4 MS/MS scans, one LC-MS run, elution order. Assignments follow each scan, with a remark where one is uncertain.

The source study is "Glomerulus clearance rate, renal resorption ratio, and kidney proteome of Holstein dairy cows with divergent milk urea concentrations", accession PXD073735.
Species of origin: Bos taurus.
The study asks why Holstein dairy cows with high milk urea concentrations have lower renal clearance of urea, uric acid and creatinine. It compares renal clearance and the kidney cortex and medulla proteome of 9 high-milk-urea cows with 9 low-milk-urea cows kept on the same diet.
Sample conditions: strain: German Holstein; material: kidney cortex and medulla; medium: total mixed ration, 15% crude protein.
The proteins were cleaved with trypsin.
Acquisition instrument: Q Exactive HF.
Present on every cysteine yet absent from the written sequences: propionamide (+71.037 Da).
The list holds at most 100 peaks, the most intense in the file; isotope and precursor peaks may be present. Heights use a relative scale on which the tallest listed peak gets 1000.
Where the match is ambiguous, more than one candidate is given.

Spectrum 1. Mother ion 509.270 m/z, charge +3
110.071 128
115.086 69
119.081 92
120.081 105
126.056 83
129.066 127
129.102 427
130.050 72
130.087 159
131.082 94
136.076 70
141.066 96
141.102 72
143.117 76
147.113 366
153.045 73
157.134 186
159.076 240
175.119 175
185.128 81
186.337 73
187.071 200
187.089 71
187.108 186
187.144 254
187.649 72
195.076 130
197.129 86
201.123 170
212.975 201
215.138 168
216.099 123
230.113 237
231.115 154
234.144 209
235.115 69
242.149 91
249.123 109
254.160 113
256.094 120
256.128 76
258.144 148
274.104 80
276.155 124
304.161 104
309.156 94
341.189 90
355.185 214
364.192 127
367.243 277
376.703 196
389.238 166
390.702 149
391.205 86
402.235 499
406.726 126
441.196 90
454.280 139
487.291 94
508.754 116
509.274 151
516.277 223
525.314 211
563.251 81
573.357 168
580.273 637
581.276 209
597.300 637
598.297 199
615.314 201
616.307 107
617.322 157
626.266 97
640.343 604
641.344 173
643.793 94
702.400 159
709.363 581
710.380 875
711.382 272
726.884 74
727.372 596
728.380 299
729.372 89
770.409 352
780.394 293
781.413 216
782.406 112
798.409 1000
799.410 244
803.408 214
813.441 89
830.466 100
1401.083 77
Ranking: no peptide assigned

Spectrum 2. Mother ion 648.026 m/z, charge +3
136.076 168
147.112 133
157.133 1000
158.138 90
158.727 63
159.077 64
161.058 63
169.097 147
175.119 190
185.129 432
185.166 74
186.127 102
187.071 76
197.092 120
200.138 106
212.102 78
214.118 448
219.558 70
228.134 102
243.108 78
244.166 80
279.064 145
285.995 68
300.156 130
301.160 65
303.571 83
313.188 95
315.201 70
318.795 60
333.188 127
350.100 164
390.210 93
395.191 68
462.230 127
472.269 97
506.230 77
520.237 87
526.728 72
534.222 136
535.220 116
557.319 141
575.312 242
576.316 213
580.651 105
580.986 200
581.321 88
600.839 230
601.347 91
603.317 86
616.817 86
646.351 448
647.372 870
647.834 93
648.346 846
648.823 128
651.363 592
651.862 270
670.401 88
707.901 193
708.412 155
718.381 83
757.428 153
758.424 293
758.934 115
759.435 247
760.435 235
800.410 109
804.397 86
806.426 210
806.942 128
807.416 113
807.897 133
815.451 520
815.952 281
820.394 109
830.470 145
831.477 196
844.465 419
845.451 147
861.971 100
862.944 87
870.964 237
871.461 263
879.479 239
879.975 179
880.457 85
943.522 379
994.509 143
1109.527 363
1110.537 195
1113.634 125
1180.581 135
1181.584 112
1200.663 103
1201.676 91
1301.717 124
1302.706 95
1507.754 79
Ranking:
1) ALQNTITSGIVSSAQRPAK - firm
Marked peaks:
y(1) 147.11
a(2) 157.13
a(2) 13C 158.14
internal SA 159.08
internal PA 169.10
b(2) 185.13
y(2)-H2O 200.14
internal QN 243.11
b(3) 313.19
y(3) 315.20
y(9)++ 472.27
y(11)++ 557.32
y(12)++ 600.84
y(13)++ 651.36
y(13)++ 13C 651.86
y(6) 670.40
y(14)++ 707.90
y(7) 757.43
y(15)++ 758.42
y(16)-NH3++ 806.94
y(16)++ 815.45
y(16)++ 13C 815.95
y(8) 844.47
y(17)-NH3++ 870.96
y(17)-NH3++ 13C 871.46
y(17)++ 879.48
y(17)++ 13C 879.98
y(9) 943.52
y(11) 1113.63
y(12) 1200.66
y(12) 13C 1201.68
y(13) 1301.72

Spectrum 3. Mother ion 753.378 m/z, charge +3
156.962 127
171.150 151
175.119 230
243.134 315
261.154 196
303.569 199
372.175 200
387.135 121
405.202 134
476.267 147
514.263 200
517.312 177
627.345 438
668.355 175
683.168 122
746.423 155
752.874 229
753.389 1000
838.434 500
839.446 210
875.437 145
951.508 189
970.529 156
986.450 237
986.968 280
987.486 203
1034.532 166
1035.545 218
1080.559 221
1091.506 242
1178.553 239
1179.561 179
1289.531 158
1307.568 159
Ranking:
1) IREDLPNLESSEE[+14.0157]TEQINK - speculative
2) IREDLPNLESSEETE[+14.0157]QINK - speculative
The peaks do not settle the modification site.
Marked peaks (first sequence):
y(4)-NH3++ 243.13
y(2) 261.15
b(8)++ 476.27
b(4) 514.26
b(5) 627.35
b(7) 838.43
y(7) 875.44
b(8) 951.51
y(17)-NH3++ 986.45
b(9) 1080.56
y(9) 1091.51
y(10) 1178.55
y(10) 13C 1179.56
y(11) 1307.57

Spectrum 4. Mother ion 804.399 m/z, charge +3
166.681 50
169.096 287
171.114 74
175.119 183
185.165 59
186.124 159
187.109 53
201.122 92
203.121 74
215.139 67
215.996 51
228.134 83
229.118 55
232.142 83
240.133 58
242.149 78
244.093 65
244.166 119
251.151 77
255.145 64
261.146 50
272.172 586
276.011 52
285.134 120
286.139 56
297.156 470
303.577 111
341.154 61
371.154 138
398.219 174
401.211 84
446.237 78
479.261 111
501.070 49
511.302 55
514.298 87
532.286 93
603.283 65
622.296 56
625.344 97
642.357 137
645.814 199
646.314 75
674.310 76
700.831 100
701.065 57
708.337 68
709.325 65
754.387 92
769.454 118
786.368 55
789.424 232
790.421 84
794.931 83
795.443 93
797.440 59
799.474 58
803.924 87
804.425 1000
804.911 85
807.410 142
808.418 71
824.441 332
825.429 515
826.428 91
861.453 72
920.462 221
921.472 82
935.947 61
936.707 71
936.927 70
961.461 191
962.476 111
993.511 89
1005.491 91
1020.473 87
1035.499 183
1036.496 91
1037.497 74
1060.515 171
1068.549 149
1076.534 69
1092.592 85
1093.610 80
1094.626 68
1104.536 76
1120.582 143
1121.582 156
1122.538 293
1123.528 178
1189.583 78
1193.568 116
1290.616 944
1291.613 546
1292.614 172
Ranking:
1) FHILNQ[+0.9840]APAQPASDMFQLEPR - good
2) FHILN[+0.9840]QAPAQPASDMFQLEPR - speculative
The peaks do not settle the modification site.
Marked peaks (first sequence):
internal AP 169.10
y(1) 175.12
internal LN 228.13
internal APA 240.13
internal QL 242.15
internal NQ[+0.9840] 244.09
internal HI 251.15
y(2)-NH3 255.15
y(2) 272.17
b(2) 285.13
b(2) 13C 286.14
internal PAQ 297.16
internal PASD 371.15
b(3) 398.22
y(3) 401.21
b(4) 511.30
y(4) 514.30
b(5) 625.34
y(5) 642.36
y(11)++ 645.81
y(11)++ 13C 646.31
y(12)-H2O++ 700.83
b(6) 754.39
y(6) 789.42
y(6) 13C 790.42
b(7)-H2O 807.41
b(7)-H2O 13C 808.42
b(7) 825.43
b(7) 13C 826.43
y(7) 920.46
y(7) 13C 921.47
b(9) 993.51
y(8) 1035.50
y(8) 13C 1036.50
y(8) 13C2 1037.50
b(10)-NH3 1104.54
b(10) 1121.58
y(9) 1122.54
y(10) 1193.57
y(11) 1290.62
y(11) 13C 1291.61
y(11) 13C2 1292.61